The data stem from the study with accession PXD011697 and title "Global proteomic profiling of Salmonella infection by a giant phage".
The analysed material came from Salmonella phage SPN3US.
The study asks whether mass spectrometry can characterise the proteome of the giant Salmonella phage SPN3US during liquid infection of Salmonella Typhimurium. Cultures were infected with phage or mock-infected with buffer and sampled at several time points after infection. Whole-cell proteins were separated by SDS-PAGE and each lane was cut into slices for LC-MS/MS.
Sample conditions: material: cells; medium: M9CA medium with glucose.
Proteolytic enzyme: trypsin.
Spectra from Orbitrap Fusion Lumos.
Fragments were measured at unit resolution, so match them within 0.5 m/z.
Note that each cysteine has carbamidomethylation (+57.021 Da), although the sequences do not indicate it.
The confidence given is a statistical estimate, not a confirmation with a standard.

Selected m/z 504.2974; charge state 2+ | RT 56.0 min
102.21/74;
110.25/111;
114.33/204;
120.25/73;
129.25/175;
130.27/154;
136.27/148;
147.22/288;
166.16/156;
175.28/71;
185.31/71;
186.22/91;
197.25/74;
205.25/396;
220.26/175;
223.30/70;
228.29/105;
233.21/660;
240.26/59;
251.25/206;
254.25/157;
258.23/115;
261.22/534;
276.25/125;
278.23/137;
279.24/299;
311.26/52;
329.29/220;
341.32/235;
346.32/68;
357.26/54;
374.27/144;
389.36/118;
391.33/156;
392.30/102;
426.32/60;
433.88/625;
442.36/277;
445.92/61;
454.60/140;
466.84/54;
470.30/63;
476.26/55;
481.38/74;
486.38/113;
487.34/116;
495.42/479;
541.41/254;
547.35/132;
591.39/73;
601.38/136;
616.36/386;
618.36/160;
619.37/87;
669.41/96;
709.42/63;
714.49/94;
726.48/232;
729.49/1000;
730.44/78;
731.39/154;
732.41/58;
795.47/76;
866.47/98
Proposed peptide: [+42.0106]-VHIINLEK (confidence 0.85)
Mods: acetylation on the N-terminus | Theoretical neutral mass: 1006.5811 Da | Share of listed intensity explained: 49% | Bond coverage: 6 of 7 | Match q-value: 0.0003 | Precursor neutral mass: 1006.580 Da
Assignments:
102.21/74 (none);
110.25/111 (imm H);
114.33/204 (a1+);
120.25/73 (none);
129.25/175 (y1-H2O+);
130.27/154 (none);
136.27/148 (none);
147.22/288 (y1+);
166.16/156 (none);
175.28/71 (none);
185.31/71 (none);
186.22/91 (none);
197.25/74 (none);
205.25/396 (none);
220.26/175 (none);
223.30/70 (none);
228.29/105 (none);
233.21/660 (none);
240.26/59 (none);
251.25/206 (a2+);
254.25/157 (none);
258.23/115 (y2-H2O+);
261.22/534 (b2-H2O+);
276.25/125 (y2+);
278.23/137 (none);
279.24/299 (b2+);
311.26/52 (none);
329.29/220 (none);
341.32/235 (none);
346.32/68 (none);
357.26/54 (none);
374.27/144 (b3-H2O+);
389.36/118 (y3+);
391.33/156 (none);
392.30/102 (none);
426.32/60 (none);
433.88/625 (y7++);
442.36/277 (none);
445.92/61 (none);
454.60/140 (none);
466.84/54 (none);
470.30/63 (none);
476.26/55 (none);
481.38/74 (none);
486.38/113 (y4-NH3+);
487.34/116 (b4-H2O+);
495.42/479 (prec-H2O++);
541.41/254 (none);
547.35/132 (none);
591.39/73 (a5+);
601.38/136 (b5-H2O+);
616.36/386 (y5+);
618.36/160 (none);
619.37/87 (none);
669.41/96 (none);
709.42/63 (none);
714.49/94 (b6-H2O+);
726.48/232 (none);
729.49/1000 (y6+);
730.44/78 (y6+ M+1);
731.39/154 (none);
732.41/58 (none);
795.47/76 (none);
866.47/98 (y7+)